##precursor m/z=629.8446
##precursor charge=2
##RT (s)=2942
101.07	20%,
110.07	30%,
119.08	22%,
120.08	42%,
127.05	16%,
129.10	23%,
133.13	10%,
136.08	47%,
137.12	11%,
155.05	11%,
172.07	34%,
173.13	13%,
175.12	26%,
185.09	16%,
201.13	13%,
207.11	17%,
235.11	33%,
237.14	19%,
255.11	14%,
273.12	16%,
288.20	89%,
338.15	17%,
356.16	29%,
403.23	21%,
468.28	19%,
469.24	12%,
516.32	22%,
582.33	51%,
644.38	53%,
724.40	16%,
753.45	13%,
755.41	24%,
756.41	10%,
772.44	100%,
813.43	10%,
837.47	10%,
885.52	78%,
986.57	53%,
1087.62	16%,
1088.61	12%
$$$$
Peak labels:
772.44  y6+
288.20  y2+
885.52  y7+
644.38  y5+
986.57  y8+
172.07  b2+
356.16  b4-H2O+
175.12  y1+
755.41  y6-NH3+
516.32  y4+
403.23  y3+
101.07  imm(Q)
1087.62  y9+
273.12  b3+
255.11  b3-H2O+
469.24  b5-H2O+
155.05  b2-NH3+
Ranking: {"GNTTLQQLDLR": 0.99}
Mods: none
Elemental formula: C52H91N17O19
Monoisotopic mass: 1257.6677 Da
Matched intensity: 57%
Source protein: Leucine-rich repeat-containing protein 45 (LRRC45, Q96CN5)
Position in protein: 170-180
Species: Homo sapiens
Measured neutral mass: 1257.675 Da
Order not fixed by the main ion series: G1-N2

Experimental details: Sample: Homo sapiens. The sample: extract: whole proteome; method: triplex SILAC (light/medium/heavy), basic reversed-phase fractionation, Q Exactive; silac mix: light DMSO, medium lenalidomide 1 uM, heavy lenalidomide 10 uM; fraction: 23. The proteins underwent trypsin digestion. Fragmentation: HCD.